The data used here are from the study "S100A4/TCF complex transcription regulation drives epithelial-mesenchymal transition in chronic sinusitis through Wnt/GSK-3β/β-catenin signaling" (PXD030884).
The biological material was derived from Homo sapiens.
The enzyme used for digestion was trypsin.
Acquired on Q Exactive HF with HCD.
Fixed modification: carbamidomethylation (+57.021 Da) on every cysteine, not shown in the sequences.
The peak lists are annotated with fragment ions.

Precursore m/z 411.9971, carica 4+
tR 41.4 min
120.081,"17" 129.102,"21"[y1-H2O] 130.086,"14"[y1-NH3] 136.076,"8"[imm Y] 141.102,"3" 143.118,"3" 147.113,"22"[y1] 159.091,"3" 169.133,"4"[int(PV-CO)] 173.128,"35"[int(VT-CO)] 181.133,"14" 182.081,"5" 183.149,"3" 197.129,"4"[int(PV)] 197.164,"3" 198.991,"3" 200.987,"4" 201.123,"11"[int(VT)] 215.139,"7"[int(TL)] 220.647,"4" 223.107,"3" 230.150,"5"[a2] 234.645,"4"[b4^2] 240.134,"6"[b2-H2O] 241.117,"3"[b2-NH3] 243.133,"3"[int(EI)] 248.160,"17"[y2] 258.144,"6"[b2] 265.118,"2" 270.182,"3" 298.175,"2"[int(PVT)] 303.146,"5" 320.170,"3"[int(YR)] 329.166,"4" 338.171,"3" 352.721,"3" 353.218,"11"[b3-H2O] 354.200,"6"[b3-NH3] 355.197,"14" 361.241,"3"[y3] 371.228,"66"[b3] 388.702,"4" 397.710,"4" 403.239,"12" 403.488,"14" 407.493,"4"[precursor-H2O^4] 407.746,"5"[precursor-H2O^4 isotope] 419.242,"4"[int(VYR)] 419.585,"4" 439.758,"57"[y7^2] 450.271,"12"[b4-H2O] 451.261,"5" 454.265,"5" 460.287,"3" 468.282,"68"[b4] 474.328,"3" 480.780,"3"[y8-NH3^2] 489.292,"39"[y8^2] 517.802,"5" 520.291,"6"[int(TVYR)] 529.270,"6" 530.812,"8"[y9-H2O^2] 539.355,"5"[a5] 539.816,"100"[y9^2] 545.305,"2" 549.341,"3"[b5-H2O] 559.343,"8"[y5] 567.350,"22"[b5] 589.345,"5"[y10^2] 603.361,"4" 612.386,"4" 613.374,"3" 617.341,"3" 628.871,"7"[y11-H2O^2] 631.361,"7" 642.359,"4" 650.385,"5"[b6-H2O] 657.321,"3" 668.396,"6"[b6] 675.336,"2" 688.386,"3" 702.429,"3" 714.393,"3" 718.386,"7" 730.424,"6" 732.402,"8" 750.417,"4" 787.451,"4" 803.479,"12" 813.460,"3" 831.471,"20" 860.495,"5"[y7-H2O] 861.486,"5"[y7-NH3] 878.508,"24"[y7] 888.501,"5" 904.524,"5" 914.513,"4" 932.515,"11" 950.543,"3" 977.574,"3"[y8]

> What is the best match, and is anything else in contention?
KEIPVTVYRPTLTK, probability 99%

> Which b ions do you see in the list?
b2, b3, b4, b5 and b6.

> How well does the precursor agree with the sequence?
Calculated m/z 411.9975 implies an error of -1.1 ppm.

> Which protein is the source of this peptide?
Isoform 3 of Periostin (POSTN, Q15063-3), residues 662 to 675.

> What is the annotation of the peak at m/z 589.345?
At m/z 589.345: y10^2, corresponding to the last 10 residues (VTVYRPTLTK), charge 2+.